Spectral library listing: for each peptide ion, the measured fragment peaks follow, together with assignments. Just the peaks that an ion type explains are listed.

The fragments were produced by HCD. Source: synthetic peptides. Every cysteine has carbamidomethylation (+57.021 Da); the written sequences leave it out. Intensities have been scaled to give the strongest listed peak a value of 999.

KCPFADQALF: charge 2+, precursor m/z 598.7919
120.081	114	Imm-F
133.043	18	Imm-C(cam)
157.134	20	internal-AL-CO
166.086	365	y1+
185.128	38	internal-AL
244.093	23	internal-DQ
271.122	23	b2-H2O+
272.106	17	b2-NH3+
279.170	287	y2+
289.133	86	b2+
315.130	37	internal-ADQ
350.207	22	y3+
360.162	24	b6++
424.192	267	b7++
428.215	31	internal-DQAL
431.191	14	internal-PFAD
450.704	48	b8-H2O++
451.197	47	b8-NH3++
459.710	713	b8++
460.256	10	y4-H2O+
478.268	14	y4+
507.247	33	b9-H2O++
507.742	26	b9-NH3++
516.253	187	b9++
533.255	35	b4+
559.252	14	internal-PFADQ
587.262	17	b5-NH3+
589.789	21	precursor-H2O++
590.283	20	precursor-NH3++
593.291	12	y5+
604.291	55	b5+
630.289	23	internal-PFADQA
719.320	48	b6+
830.357	13	b7-NH3+
847.377	146	b7+
890.424	11	a8+
900.401	18	b8-H2O+
901.383	45	b8-NH3+
908.451	76	y8+
918.414	999	b8+
1014.474	22	b9-NH3+
1031.498	320	b9+
Confidence: confident

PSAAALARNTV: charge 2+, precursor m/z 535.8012
157.097	196	a2+
167.081	63	b2-H2O+
185.092	528	b2+
216.098	74	internal-NT
238.119	296	b3-H2O+
256.129	476	b3+
299.171	115	a4+
309.156	62	b4-H2O+
327.166	533	b4+
370.208	77	a5+
380.192	85	b5-H2O+
398.203	378	b5+
426.738	83	b9++
468.255	121	b10-H2O++
468.750	104	b10-NH3++
477.262	589	b10++
483.291	91	a6+
489.278	116	y4+
511.288	251	b6+
526.795	552	precursor-H2O++
560.315	596	y5+
673.399	785	y6+
738.424	94	b8+
744.436	999	y7+
815.474	783	y8+
886.511	819	y9+
973.543	758	y10+
Confidence: confident

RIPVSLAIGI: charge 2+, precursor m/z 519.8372
132.102	105	y1+
157.134	16	internal-LA-CO
171.113	50	y2-H2O+
185.128	25	internal-LA
189.123	501	y2+
211.144	10	internal-IP
242.150	10	internal-AIG
270.192	51	b2+
302.207	258	y3+
333.719	88	b6++
360.230	13	b7-H2O++
369.237	668	b7++
373.244	58	y4+
416.775	15	b8-H2O++
425.779	400	b8++
445.283	25	b9-H2O++
454.290	410	b9++
466.313	44	b4+
510.835	91	precursor-H2O++
553.345	29	b5+
573.364	12	y6+
666.429	164	b6+
737.467	999	b7+
769.481	37	y8+
850.551	617	b8+
907.574	266	b9+
Confidence: confident